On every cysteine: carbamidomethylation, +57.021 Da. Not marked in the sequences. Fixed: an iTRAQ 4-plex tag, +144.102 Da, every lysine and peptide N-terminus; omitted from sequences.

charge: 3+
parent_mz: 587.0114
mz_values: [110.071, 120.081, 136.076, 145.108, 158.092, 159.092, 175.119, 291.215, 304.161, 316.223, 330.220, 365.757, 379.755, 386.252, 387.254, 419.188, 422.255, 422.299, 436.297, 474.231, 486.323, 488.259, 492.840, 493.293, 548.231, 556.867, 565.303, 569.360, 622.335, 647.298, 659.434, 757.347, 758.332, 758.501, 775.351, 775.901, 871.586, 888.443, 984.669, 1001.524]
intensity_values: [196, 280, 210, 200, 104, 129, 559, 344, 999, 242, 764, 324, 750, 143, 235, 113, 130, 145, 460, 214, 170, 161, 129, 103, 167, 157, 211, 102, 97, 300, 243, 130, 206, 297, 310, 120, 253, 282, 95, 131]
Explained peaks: y2 (304.161) | b3++ (330.220) | b4++ (379.755) | y1 (175.119) | b5++ (436.297) | y6 (775.351) | y5 (647.298) | b4 (758.501) | y7 (888.443) | b5 (871.586) | b3 (659.434) | y6-NH3 (758.332) | cleaved tag (145.108) | y4 (548.231) | b7++ (556.867) | y8 (1001.524) | y6-H2O (757.347) | b6++ (492.840) | y3 (419.188) | y1-NH3 (158.092) | b6 (984.669)
Peptide candidates:
1. LKEVLLQVEDER, 99%
Molecular formula: C72[13C]6H135N19[15N]2O24
Calculated monoisotopic mass: 1758.0131 Da
Precursor error: -0.4 ppm
Backbone bonds with an ion: 9 of 11
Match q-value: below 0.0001
From protein: Myosin-11 (Myh11, O08638)
Location: 1851-1862
Species: Mus musculus
Measured neutral mass: 1758.012 Da
Order not fixed by the main ion series: L1-E3

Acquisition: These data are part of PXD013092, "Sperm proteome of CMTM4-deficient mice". The sample derives from Mus musculus. The sample: material: sperm; itraq mix: Cmtm4 knockout and wild type. The protease used was trypsin. What were the spectra measured on? Q Exactive.